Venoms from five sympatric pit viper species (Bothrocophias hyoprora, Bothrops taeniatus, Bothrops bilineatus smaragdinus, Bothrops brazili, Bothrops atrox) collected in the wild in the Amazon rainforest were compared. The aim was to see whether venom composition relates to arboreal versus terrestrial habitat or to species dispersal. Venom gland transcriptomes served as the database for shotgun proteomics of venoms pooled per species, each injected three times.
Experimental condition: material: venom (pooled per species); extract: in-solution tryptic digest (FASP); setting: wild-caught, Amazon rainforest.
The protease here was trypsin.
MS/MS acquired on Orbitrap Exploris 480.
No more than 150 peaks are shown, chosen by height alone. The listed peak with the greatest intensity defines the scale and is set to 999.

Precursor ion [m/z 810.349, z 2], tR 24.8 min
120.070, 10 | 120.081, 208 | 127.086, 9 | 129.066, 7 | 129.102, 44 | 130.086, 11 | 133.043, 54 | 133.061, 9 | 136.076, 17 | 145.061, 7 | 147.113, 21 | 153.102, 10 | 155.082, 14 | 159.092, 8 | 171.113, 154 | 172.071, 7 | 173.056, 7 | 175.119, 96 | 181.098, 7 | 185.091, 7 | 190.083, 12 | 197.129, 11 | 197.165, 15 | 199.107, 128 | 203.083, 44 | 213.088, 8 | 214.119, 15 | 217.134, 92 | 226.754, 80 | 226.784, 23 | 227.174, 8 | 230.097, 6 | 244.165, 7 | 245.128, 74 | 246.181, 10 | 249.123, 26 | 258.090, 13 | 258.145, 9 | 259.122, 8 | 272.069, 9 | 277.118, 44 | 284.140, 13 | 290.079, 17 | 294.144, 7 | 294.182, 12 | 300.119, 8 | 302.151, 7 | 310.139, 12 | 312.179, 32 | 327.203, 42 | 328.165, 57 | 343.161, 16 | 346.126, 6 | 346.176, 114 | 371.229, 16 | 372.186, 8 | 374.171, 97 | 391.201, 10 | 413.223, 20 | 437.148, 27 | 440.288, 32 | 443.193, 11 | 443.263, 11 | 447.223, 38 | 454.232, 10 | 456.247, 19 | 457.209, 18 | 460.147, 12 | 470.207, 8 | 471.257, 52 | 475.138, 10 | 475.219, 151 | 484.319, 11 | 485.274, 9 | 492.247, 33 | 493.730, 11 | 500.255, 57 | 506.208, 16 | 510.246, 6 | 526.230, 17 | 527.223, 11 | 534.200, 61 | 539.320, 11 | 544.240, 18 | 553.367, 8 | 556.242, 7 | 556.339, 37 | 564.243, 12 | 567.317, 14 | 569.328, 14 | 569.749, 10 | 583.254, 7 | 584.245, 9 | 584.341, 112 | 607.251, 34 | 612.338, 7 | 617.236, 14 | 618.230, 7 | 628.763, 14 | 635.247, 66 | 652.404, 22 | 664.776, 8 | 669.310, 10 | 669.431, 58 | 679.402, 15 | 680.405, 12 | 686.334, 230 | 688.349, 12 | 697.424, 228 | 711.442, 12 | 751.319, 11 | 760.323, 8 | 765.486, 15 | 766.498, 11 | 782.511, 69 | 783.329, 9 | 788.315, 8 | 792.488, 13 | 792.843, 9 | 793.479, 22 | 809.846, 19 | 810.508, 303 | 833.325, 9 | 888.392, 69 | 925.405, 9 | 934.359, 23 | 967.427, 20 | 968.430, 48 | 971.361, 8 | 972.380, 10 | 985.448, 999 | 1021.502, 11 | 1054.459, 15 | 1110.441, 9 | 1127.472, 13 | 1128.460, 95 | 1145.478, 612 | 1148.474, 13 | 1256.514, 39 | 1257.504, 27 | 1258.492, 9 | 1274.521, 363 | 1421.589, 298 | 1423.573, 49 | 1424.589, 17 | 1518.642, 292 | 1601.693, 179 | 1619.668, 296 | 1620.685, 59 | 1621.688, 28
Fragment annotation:
mz,ion
175.119,y1
312.179,y2
413.223,y3
500.255,y4
686.334,y5
888.392,y7
985.448,y8
1145.478,y9
1274.521,y10
1421.589,y11
1518.642,y12
199.107,b2
346.176,b3
475.219,b4
635.247,b5
934.359,b8
669.310,y5-NH3
1127.472,y9-H2O
1128.460,y9-NH3
564.243,y9-H2O++
1256.514,y10-H2O
628.763,y10-H2O++
181.098,b2-H2O
328.165,b3-H2O
457.209,b4-H2O
617.236,b5-H2O
171.113,a2
447.223,a4
607.251,a5
185.091,internal PS
217.134,internal PF-CO
230.097,internal C[Carbamidomethyl]P-CO
245.128,internal PF
249.123,internal FE-CO
258.090,internal C[Carbamidomethyl]P
272.069,internal EC[Carbamidomethyl]-H2O
277.118,internal FE
290.079,internal EC[Carbamidomethyl]
300.119,internal PSD
374.171,internal PFE
437.148,internal FEC[Carbamidomethyl]
460.147,internal C[Carbamidomethyl]PSD
534.200,internal PFEC[Carbamidomethyl]
120.081,immonium F
133.043,immonium C(cam)
159.092,immonium W
Peptide matches: {"TPFEC[Carbamidomethyl]PSDWSTHR": "firm, 99%"}
Chemical formula: C70H98N20O23S | Explained intensity: 63% | Bonds covered: 11 of 12 | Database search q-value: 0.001 | Observed mass: 1618.683 Da | Peptide ends: one end was not made by the enzyme